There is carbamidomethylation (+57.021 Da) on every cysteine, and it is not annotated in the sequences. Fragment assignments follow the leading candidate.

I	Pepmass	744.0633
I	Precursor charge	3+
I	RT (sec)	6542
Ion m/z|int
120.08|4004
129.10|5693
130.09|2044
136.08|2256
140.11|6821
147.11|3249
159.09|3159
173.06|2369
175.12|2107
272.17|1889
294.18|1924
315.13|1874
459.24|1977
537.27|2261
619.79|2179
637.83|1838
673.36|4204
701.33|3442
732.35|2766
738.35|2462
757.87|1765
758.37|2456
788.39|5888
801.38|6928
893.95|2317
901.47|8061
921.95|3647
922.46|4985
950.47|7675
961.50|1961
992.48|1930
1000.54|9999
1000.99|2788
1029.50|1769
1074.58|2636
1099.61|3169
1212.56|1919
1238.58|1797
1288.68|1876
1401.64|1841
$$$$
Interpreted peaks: no assignments
Suggested sequence: not identified
Measured neutral mass: 2229.168 Da

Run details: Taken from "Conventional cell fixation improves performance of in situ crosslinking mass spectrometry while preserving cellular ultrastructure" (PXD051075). The study's record names Escherichia coli and Homo sapiens. Experimental condition: strain: A549; material: cells; treatment: 4% formaldehyde fixation; dose: 1 mM labeling reagent; time: 30 min labeling; medium: Ham's F-12K with 10% FBS. Protease used: trypsin. Which instrument and fragmentation? Orbitrap Eclipse and HCD.